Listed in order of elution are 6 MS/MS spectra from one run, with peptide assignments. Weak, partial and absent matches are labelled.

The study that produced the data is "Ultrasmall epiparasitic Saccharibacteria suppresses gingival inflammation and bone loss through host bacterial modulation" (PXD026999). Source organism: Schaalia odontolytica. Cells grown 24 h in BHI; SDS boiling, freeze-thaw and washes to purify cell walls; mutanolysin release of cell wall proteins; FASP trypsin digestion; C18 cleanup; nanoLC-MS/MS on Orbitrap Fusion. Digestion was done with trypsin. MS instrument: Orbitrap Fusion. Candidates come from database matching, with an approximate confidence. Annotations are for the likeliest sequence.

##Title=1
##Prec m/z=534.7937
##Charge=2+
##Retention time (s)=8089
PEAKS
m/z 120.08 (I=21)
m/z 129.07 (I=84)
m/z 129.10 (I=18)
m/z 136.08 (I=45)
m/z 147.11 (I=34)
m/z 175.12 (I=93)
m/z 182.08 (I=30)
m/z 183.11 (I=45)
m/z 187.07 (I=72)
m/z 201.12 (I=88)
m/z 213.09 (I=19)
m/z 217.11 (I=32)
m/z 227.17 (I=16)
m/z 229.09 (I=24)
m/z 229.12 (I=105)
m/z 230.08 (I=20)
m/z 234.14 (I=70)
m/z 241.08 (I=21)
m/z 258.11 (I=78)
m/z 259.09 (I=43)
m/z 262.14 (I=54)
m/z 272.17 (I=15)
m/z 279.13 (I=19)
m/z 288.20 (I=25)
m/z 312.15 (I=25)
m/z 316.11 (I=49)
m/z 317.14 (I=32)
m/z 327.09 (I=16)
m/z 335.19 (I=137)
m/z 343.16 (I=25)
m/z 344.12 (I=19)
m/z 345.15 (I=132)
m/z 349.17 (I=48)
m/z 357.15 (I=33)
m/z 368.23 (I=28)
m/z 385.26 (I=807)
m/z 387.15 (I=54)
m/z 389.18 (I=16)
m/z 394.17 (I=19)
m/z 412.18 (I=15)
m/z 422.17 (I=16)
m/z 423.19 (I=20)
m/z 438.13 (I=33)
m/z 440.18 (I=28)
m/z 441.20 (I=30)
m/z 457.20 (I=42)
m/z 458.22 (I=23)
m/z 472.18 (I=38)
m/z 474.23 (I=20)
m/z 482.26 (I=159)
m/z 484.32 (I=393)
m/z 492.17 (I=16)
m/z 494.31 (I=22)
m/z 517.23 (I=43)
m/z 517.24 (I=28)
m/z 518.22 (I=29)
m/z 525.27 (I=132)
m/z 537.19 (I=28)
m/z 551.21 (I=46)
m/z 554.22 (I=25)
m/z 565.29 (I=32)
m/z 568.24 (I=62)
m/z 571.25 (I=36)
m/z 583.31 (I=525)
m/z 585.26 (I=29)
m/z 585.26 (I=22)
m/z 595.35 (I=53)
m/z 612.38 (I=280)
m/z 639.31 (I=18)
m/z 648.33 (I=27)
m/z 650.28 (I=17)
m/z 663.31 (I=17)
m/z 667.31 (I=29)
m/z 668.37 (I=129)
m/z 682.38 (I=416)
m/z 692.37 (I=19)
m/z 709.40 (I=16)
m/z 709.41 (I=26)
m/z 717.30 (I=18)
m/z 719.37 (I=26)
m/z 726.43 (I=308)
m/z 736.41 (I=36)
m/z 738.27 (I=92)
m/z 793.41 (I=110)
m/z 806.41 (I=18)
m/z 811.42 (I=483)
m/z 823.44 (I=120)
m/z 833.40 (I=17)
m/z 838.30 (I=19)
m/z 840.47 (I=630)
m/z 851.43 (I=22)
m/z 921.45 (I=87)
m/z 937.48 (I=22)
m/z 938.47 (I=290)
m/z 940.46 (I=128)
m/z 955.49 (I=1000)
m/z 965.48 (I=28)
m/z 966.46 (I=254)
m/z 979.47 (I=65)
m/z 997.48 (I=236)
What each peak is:
  175.12 y1
  288.20 y2
  385.26 y3
  484.32 y4
  612.38 y5
  726.43 y6
  840.47 y7
  955.49 y8
  229.12 b2
  343.16 b3
  457.20 b4
  585.26 b5
  368.23 y3-NH3
  595.35 y5-NH3
  709.40 y6-NH3
  823.44 y7-NH3
  937.48 y8-H2O
  938.47 y8-NH3
  440.18 b4-NH3
  568.24 b5-NH3
  667.31 b6-NH3
  201.12 a2
  229.09 internal NN
  230.08 internal DN
  344.12 internal DNN
  357.15 internal NNQ
  472.18 internal DNNQ
Assignment: IDNNQVPLR
Conf.: tentative, 50%
Other contenders: IDNNQVPIR (tentative, 50%)

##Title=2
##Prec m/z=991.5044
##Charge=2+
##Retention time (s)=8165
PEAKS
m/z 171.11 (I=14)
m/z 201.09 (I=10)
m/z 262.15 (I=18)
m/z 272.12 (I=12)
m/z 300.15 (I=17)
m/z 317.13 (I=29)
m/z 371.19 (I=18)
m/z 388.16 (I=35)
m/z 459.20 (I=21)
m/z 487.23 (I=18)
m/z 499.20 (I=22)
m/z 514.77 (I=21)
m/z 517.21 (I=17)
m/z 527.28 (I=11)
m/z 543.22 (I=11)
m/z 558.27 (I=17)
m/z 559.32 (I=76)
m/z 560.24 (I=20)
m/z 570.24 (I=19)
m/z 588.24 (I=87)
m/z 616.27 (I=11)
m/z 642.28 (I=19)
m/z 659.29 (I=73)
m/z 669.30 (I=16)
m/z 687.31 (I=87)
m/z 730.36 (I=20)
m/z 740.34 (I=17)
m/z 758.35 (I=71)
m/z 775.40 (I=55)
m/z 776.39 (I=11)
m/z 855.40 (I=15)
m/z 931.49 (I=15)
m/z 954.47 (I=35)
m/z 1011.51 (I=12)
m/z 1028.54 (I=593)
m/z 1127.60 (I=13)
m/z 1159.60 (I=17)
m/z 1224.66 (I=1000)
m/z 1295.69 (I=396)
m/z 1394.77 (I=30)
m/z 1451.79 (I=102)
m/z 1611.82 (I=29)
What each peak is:
  262.15 y2
  559.32 y5
  775.40 y7
  931.49 y9
  1028.54 y10
  514.77 y10 2+
  1127.60 y11
  1224.66 y12
  1295.69 y13
  1394.77 y14
  1451.79 y15
  1611.82 y16
  171.11 b2
  300.15 b3
  371.19 b4
  588.24 b6
  687.31 b7
  758.35 b8
  855.40 b9
  954.47 b10
  1011.51 y10-NH3
  570.24 b6-H2O
  669.30 b7-H2O
  740.34 b8-H2O
  730.36 a8
  201.09 internal AE
  272.12 internal AEA
  317.13 internal C[Carbamidomethyl]GV
  388.16 internal AC[Carbamidomethyl]GV
Assignment: VAEAC[Carbamidomethyl]GVAPVPGVSEPVTSR
Conf.: confident, 99%
Other contenders: none found
Precursor error: +0.2 ppm
Cleavages seen: 13 of 19

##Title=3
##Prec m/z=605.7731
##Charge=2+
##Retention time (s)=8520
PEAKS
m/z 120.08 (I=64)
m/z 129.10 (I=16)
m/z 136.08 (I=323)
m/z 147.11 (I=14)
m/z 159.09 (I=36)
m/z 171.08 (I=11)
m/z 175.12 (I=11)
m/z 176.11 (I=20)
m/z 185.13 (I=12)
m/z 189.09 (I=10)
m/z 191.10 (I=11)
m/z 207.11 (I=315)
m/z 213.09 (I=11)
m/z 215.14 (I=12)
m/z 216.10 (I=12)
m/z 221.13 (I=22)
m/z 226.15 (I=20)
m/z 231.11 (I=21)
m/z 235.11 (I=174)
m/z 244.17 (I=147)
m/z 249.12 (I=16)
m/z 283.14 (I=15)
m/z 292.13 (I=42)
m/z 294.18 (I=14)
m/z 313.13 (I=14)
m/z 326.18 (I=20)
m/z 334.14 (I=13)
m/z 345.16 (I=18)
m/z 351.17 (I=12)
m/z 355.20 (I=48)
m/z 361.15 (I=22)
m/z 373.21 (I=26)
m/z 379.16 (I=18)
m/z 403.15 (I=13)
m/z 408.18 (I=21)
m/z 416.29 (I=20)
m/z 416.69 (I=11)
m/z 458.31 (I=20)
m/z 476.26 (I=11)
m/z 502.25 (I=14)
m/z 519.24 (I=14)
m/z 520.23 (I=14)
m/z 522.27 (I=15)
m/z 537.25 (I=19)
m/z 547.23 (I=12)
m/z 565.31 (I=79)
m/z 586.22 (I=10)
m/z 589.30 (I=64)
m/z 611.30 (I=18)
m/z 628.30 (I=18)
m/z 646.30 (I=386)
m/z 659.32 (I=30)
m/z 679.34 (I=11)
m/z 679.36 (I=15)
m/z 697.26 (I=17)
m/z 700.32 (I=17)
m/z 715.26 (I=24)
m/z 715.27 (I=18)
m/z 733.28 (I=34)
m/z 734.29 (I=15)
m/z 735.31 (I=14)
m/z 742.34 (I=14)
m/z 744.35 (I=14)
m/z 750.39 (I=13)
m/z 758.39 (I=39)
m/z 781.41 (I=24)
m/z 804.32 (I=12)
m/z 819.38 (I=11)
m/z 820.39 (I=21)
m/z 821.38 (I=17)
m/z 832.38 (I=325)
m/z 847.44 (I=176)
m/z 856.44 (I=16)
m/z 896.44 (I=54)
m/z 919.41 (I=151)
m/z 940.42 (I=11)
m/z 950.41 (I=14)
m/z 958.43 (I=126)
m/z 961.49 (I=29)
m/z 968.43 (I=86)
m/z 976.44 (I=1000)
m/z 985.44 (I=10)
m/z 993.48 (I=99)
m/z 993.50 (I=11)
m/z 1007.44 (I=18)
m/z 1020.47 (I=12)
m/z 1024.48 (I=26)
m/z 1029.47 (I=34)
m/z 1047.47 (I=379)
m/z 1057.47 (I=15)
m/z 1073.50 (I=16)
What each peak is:
  147.11 y1
  244.17 y2
  373.21 y3
  502.25 y4
  646.30 y6
  832.38 y7
  416.69 y7 2+
  919.41 y8
  976.44 y9
  1047.47 y10
  235.11 b2
  292.13 b3
  379.16 b4
  129.10 y1-H2O
  226.15 y2-H2O
  355.20 y3-H2O
  628.30 y6-H2O
  408.18 y7-NH3 2+
  958.43 y9-H2O
  1029.47 y10-H2O
  361.15 b4-H2O
  547.23 b5-H2O
  207.11 a2
  351.17 a4
  216.10 internal AGS
  403.15 internal GSEE
  136.08 Imm-Y
  159.09 Imm-W
Assignment: YAGSWGSEEPK
Conf.: confident, 99%
Other contenders: none found
Precursor error: +1.2 ppm
Cleavages seen: 9 of 10

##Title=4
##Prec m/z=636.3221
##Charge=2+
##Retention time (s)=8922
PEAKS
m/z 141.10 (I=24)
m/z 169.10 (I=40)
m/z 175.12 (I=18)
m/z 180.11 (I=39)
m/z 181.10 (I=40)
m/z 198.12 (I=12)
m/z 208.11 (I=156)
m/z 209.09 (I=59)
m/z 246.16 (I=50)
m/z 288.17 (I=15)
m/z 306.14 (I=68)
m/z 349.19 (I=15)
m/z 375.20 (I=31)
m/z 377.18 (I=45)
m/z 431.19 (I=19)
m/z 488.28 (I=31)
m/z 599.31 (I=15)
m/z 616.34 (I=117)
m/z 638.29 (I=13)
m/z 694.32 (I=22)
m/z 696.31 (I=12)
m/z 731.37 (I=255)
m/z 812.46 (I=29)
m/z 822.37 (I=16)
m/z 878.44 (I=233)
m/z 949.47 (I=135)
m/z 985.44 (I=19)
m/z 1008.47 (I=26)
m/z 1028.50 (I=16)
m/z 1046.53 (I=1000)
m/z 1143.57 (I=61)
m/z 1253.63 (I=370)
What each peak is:
  175.12 y1
  246.16 y2
  375.20 y3
  488.28 y4
  616.34 y5
  731.37 y6
  878.44 y7
  949.47 y8
  1046.53 y9
  1143.57 y10
  599.31 y5-NH3
  208.11 b2-H2O
  209.09 b2-NH3
  306.14 b3-NH3
  377.18 b4-NH3
  638.29 b6-H2O
  1008.47 b9-H2O
  198.12 a2
  141.10 internal PA-CO
  169.10 internal PA
  431.19 internal PAFD
Assignment: QPPAFDQLEAR
Conf.: confident, 99%
Other contenders: none found
Precursor error: -0.7 ppm
Cleavages seen: 10 of 10
Species: Schaalia odontolytica

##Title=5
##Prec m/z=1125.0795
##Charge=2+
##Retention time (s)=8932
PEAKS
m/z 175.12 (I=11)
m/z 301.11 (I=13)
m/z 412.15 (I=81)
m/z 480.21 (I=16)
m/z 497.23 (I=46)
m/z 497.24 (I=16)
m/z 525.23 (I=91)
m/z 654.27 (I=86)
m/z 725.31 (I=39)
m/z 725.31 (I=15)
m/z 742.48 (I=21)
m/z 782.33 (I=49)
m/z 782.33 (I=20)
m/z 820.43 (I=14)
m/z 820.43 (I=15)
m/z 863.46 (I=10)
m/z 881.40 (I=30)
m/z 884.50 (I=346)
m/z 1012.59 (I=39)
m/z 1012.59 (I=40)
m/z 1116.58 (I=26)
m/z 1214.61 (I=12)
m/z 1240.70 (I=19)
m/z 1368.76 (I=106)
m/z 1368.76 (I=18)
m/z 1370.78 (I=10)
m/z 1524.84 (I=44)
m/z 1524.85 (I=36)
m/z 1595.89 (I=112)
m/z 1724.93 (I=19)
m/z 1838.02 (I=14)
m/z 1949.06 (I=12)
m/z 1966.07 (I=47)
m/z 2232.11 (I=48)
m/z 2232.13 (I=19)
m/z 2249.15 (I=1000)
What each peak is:
  175.12 y1
  884.50 y8
  1012.59 y9
  1240.70 y11
  1368.76 y13
  1524.85 y15
  1595.89 y16
  1724.93 y17
  1838.02 y18
  1966.07 y19
  412.15 b4
  525.23 b5
  654.27 b6
  725.31 b7
  782.33 b8
  881.40 b9
  497.24 a5
  2249.15 p
  301.11 internal GDQ
Assignment: [Gln->pyro-Glu]-QGDQIEAGVGADIKPGNSLQLR
Conf.: confident, 99%
Other contenders: none found
Precursor error: -0.1 ppm
Cleavages seen: 11 of 21
Species: Schaalia odontolytica

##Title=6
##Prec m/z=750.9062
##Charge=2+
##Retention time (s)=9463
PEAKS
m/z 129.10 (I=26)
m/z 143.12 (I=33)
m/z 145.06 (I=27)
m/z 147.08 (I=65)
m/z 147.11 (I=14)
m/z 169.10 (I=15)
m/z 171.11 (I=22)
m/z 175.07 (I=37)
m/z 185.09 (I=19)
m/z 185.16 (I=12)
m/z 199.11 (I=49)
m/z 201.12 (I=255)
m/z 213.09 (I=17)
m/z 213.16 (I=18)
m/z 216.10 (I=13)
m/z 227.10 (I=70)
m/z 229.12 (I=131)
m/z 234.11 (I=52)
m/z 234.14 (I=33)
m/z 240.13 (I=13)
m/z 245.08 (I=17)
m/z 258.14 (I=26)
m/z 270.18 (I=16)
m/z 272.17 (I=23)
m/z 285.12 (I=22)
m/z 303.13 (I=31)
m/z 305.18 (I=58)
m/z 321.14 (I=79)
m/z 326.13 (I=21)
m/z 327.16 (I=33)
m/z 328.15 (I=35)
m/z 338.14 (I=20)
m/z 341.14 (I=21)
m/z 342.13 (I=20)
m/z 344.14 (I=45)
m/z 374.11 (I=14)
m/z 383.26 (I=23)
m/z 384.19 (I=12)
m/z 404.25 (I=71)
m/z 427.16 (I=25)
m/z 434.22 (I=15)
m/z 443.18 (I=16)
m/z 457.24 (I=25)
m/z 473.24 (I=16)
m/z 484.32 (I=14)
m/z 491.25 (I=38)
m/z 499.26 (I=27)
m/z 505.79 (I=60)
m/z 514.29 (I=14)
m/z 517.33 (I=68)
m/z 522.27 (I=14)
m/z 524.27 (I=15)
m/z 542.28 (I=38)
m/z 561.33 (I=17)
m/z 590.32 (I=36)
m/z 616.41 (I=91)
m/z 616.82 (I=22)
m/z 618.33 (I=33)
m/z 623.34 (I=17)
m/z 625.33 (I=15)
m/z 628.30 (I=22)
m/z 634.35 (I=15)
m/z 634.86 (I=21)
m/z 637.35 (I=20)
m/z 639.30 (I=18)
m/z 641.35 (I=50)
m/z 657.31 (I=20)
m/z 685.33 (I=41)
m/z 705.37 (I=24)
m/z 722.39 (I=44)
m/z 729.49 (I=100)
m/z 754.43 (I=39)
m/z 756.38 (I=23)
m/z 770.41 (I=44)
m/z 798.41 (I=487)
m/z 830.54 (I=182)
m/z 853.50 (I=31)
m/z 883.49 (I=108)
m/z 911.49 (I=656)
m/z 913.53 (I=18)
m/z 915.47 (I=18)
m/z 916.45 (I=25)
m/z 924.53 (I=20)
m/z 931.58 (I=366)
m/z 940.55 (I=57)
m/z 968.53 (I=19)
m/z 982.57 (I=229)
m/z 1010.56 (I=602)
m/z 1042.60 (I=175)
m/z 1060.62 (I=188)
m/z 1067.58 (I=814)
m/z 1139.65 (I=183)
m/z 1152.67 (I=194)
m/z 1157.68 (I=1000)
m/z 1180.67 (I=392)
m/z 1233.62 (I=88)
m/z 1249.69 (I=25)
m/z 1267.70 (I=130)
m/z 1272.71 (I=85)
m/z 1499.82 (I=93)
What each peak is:
  147.11 y1
  234.14 y2
  305.18 y3
  404.25 y4
  517.33 y5
  616.41 y6
  729.49 y7
  830.54 y8
  931.58 y9
  1060.62 y10
  1157.68 y11
  1272.71 y12
  229.12 b2
  344.14 b3
  1267.70 b12
  129.10 y1-H2O
  1042.60 y10-H2O
  1139.65 y11-H2O
  326.13 b3-H2O
  1249.69 b12-H2O
  201.12 a2
  240.13 internal VAS-H2O
  258.14 internal VAS
  328.15 internal PET
  342.13 internal DPE
  383.26 internal VIVA
  443.18 internal DPET
  542.28 internal PETTL
  641.35 internal PETTLV
Assignment: DLDPETTLVIVASK
Conf.: fairly confident, 90%
Other contenders: none found
Precursor error: -7.0 ppm
Cleavages seen: 12 of 13
Species: Schaalia odontolytica